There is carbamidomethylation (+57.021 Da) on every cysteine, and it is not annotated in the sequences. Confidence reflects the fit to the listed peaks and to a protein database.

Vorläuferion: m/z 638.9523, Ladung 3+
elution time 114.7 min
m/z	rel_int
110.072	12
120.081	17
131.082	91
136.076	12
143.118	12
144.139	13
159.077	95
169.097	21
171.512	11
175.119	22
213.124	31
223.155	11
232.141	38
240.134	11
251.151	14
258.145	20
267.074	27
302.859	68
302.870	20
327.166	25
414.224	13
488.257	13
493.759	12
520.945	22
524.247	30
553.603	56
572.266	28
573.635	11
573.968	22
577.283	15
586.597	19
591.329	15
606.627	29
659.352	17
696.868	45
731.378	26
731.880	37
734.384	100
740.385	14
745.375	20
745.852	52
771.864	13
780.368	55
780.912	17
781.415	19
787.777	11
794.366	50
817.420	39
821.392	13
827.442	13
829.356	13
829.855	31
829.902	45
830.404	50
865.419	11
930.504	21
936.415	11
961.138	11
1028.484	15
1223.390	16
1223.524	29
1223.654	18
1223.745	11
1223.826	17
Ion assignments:
- y1 +R, 175.119
- y2 +G, 232.141
- y4 +YE, 524.247
- y6 +PI, 734.384
- y8 +IT(+79.97), 1028.484
- y12(2+), 745.852
- y13(2+) +S(+79.97), 829.356
- b2 +SA, 159.077
- b3 +V, 258.145
- y7-H3PO4, 817.420
- y8-H3PO4, 930.504
- y12-H3PO4(2+), 696.868
- y13-H3PO4(2+), 780.368
- y14-H3PO4(2+), 829.902
- y15-H3PO4(2+), 865.419
- b3-H2O, 240.134
- b4-H3PO4, 327.166
- a2, 131.082
- int. LH-CO, 223.155
- int. LH, 251.151
- int. VS(+79.97), 267.074
- imm H, 110.072
- imm Y, 136.076
- y14-H3PO4(2+) M+1, 830.404
Candidates:
#1 SAVS(+79.97)PDLHIT(+79.97)PIYEGR (0.99)
Modifications: phosphorylation on S4 and phosphorylation on T10 | Theoretical neutral mass: 1913.8326 Da | Cleavages seen: 8 of 15 | Measured neutral mass: 1913.835 Da | Order not shown by the fragments: S1-A2, P5-H8, I9-T10, P11-I12, Y13-E14

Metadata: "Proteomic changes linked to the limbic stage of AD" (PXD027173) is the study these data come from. The sample analysed here came from Homo sapiens. Sample details: material: brain tissue, entorhinal cortex; clinical group: Alzheimer's disease (Braak stage III-IV); extract: Fe(III)-IMAC phosphopeptide enrichment. Enzymatic digestion was performed using trypsin. How were the spectra acquired? On Q Exactive HF, using HCD.